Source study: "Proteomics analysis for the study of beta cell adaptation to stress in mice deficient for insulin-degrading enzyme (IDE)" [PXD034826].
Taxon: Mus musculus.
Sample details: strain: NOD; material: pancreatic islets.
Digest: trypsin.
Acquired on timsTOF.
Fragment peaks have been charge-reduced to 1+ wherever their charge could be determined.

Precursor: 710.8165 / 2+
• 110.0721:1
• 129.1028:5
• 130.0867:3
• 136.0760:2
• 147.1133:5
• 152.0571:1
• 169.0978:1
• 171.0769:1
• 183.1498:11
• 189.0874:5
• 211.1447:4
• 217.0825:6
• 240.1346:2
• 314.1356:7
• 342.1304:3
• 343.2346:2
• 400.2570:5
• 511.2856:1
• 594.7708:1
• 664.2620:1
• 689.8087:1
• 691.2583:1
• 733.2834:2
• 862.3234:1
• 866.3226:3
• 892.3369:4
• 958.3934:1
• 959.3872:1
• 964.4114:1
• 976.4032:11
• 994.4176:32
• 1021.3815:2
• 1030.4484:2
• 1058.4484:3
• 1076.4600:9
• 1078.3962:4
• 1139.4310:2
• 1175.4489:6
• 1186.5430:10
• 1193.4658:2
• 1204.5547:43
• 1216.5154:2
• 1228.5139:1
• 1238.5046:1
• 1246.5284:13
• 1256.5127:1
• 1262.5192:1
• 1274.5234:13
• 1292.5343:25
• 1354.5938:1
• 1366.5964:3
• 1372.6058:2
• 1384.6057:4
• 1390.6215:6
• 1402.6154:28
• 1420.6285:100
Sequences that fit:
- SEPIPESNEGPVK and a calcium ion in place of two protons (+37.947 Da), position not fixed by the fragments, 90%
Species: Mus musculus
Measured neutral mass: 1419.618 Da
What each peak is:
129.1028	y1-18
130.0867	y1-17
147.1133	y1
189.0874	a2
217.0825	b2
314.1356	b3
343.2346	y3
400.2570	y4
511.2856	y5-18
691.2583	b6
892.3369	b8
976.4032	y9-18
994.4176	y9
1021.3815	b9
1078.3962	b10
1175.4489	b11
1186.5430	y11-18
1204.5547	y11
1246.5284	a12
1256.5127	b12-18
1274.5234	b12
1420.6285	precursor